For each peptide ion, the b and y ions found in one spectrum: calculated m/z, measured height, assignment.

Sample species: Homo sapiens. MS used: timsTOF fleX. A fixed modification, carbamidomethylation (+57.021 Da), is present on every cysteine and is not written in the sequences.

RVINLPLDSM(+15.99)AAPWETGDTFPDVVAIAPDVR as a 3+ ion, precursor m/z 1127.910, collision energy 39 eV
1507.234,"782" y(28)++
1448.731,"571" b(27)++
1413.213,"420" b(26)++
1393.671,"227" y(26)++
1356.671,"403" b(25)++
1298.710,"177" y(12)
1297.693,"302" b(12)
1271.618,"697" b(23)++
1231.089,"227" y(23)++
1222.084,"454" b(22)++
1151.642,"101" y(11)
1116.044,"613" b(20)++
1114.055,"622" y(21)++
1078.537,"479" y(20)++
1054.589,"210" y(10)
1043.018,"756" y(19)++
905.961,"782" b(16)++
855.438,"664" b(15)++
840.494,"361" y(8)
806.525,"353" b(7)
790.916,"798" b(14)++
741.425,"958" y(7)
670.388,"664" y(6)
649.859,"672" y(12)++
649.350,"672" b(12)++
613.832,"681" b(11)++
596.388,"319" b(5)
576.325,"765" y(11)++
557.304,"1000" y(5)
486.267,"454" y(4)
483.304,"613" b(4)
369.261,"756" b(3)
274.187,"437" y(2)

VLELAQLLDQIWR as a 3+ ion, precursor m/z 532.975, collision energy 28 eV
1071.595,"466" y(8)
943.536,"517" y(7)
830.452,"396" y(6)
767.466,"190" b(7)
717.368,"1000" y(5)
654.382,"466" b(6)
602.341,"422" y(4)
526.324,"569" b(5)
474.282,"526" y(3)
455.286,"448" b(4)
361.198,"578" y(2)
342.202,"474" b(3)

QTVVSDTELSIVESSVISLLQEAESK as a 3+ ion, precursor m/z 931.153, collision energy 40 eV
1390.742,"284" y(13)
1303.710,"204" y(12)
1272.668,"290" b(12)
1216.678,"235" y(11)
1173.600,"315" b(11)
1117.610,"364" y(10)
1060.516,"278" b(10)
1004.526,"975" y(9)
973.484,"296" b(9)
917.494,"302" y(8)
866.472,"62" y(16)++
860.400,"327" b(8)
809.930,"593" y(15)++
804.410,"1000" y(7)
731.357,"574" b(7)
691.326,"673" y(6)
652.359,"364" y(12)++
563.267,"444" y(5)
515.282,"395" b(5)
434.225,"167" y(4)
428.250,"500" b(4)
363.187,"376" y(3)
329.182,"624" b(3)
234.145,"753" y(2)

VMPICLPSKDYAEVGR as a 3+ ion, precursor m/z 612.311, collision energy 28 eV
1507.757,"19" y(13)
1394.673,"11" y(12)
1234.643,"27" y(11)
1141.574,"22" b(10)
1121.559,"94" y(10)
1024.506,"34" y(9)
937.474,"33" y(8)
898.453,"45" b(8)
868.429,"81" y(15)++
811.420,"13" b(7)
809.379,"77" y(7)
802.909,"1000" y(14)++
802.397,"28" b(14)++
754.382,"107" y(13)++
714.368,"30" b(6)
697.840,"254" y(12)++
694.352,"55" y(6)
617.825,"80" y(11)++
601.284,"29" b(5)
561.283,"121" y(10)++
531.289,"60" y(5)
460.251,"41" y(4)
441.253,"4" b(4)
347.680,"47" y(6)++
331.209,"71" y(3)
232.140,"19" y(2)
231.116,"33" b(2)

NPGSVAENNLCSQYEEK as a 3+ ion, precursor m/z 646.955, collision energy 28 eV
1056.467,"83" y(8)
996.474,"265" b(10)
943.383,"333" y(7)
883.390,"955" b(9)
783.352,"773" y(6)
769.348,"492" b(8)
696.320,"409" y(5)
655.305,"333" b(7)
568.261,"523" y(4)
528.737,"1000" y(8)++
526.262,"591" b(6)
392.180,"917" y(6)++

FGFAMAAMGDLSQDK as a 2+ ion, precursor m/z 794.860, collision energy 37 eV
1327.581,"152" b(13)
1237.555,"103" y(12)
1166.518,"462" y(11)
1112.490,"372" b(11)
1035.478,"379" y(10)
999.406,"276" b(10)
964.440,"497" y(9)
893.403,"427" y(8)
827.358,"579" b(8)
762.363,"993" y(7)
705.341,"303" y(6)
696.317,"352" b(7)
625.280,"490" b(6)
590.314,"614" y(5)
554.243,"1000" b(5)
477.230,"772" y(4)
423.203,"524" b(4)
390.198,"483" y(3)
352.166,"497" b(3)
262.140,"855" y(2)

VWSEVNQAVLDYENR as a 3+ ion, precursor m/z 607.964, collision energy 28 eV
1241.616,"459" b(11)
1013.505,"877" b(9)
914.437,"684" b(8)
908.447,"663" y(7)
843.400,"796" b(7)
809.379,"929" y(6)
715.341,"775" b(6)
696.295,"500" y(5)
601.298,"694" b(5)
581.268,"592" y(4)
454.727,"1000" y(7)++
418.204,"633" y(3)

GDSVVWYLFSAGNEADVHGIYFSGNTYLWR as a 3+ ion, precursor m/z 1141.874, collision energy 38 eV
1483.698,"984" y(25)++
1419.706,"87" y(11)
1309.127,"276" y(23)++
1252.585,"126" y(22)++
1225.589,"102" b(11)
1179.051,"567" y(21)++
1154.552,"708" b(10)
1143.558,"417" y(9)
1141.032,"543" b(21)++
1135.535,"189" y(20)++
1100.016,"1000" y(19)++
1067.520,"567" b(9)
996.490,"181" y(8)
920.451,"496" b(8)
914.444,"779" y(15)++
856.931,"646" y(14)++
807.367,"362" b(7)
738.393,"575" y(5)
653.814,"417" y(10)++
644.304,"315" b(6)
474.282,"181" y(3)
458.225,"693" b(5)

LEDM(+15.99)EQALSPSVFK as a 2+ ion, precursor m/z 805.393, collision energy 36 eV
1316.604,"55" b(12)
1217.535,"72" b(11)
1105.589,"420" y(10)
1033.451,"453" b(9)
976.546,"359" y(9)
946.419,"906" b(8)
848.488,"315" y(8)
833.335,"387" b(7)
777.451,"740" y(7)
762.297,"337" b(6)
664.366,"807" y(6)
634.239,"309" b(5)
577.334,"1000" y(5)
505.196,"309" b(4)
358.161,"193" b(3)
243.134,"343" b(2)

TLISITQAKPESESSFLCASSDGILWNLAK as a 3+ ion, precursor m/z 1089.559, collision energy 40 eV
1572.812,"379" b(15)
1434.705,"341" y(13)
1411.699,"303" b(26)++
1319.645,"159" y(24)++
1274.674,"439" y(12)
1262.118,"599" b(24)++
1220.097,"379" y(22)++
1205.576,"538" b(23)++
1203.637,"402" y(11)
1182.673,"455" b(11)
1177.065,"402" b(22)++
1119.552,"720" b(21)++
1116.605,"333" y(10)
1032.520,"462" b(19)++
1029.573,"402" y(9)
956.578,"1000" b(9)
934.964,"538" y(17)++
916.986,"803" b(17)++
914.546,"455" y(8)
860.444,"83" b(16)++
857.524,"394" y(7)
828.483,"394" b(8)
774.398,"455" y(14)++
757.445,"288" b(7)
744.440,"424" y(6)
717.856,"780" y(13)++
631.356,"629" y(5)
445.277,"651" y(4)

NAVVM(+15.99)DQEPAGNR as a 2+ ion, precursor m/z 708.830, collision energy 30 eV
1132.505,"146" y(10)
886.401,"227" y(8)
514.273,"1000" y(5)
346.183,"255" y(3)
285.156,"655" b(3)

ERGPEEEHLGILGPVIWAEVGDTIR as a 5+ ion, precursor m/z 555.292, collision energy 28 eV
863.960,"942" b(16)++
860.447,"919" y(8)
827.353,"138" b(7)
680.846,"793" b(12)++
660.367,"667" y(6)
561.299,"460" y(5)
504.278,"1000" y(4)

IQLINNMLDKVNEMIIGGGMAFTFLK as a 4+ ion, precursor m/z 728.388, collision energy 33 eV
1656.845,"324" b(14)
1525.804,"358" b(13)
1282.719,"199" b(11)
1254.692,"311" y(12)
1141.607,"430" y(11)
1028.523,"596" y(10)
1027.542,"768" b(19)++
986.008,"788" y(18)++
971.502,"543" y(9)
942.010,"662" b(16)++
940.528,"258" b(8)
928.494,"424" y(17)++
914.480,"324" y(8)
885.468,"814" b(15)++
857.459,"318" y(7)
828.926,"828" b(14)++
827.444,"305" b(7)
814.912,"649" y(15)++
763.406,"1000" b(13)++
726.419,"166" y(6)
698.884,"682" b(12)++
696.404,"397" b(6)
655.381,"192" y(5)
641.863,"603" b(11)++
571.307,"974" y(11)++
508.313,"742" y(4)
486.255,"669" y(9)++
468.318,"497" b(4)
407.265,"649" y(3)
355.234,"503" b(3)
242.150,"404" b(2)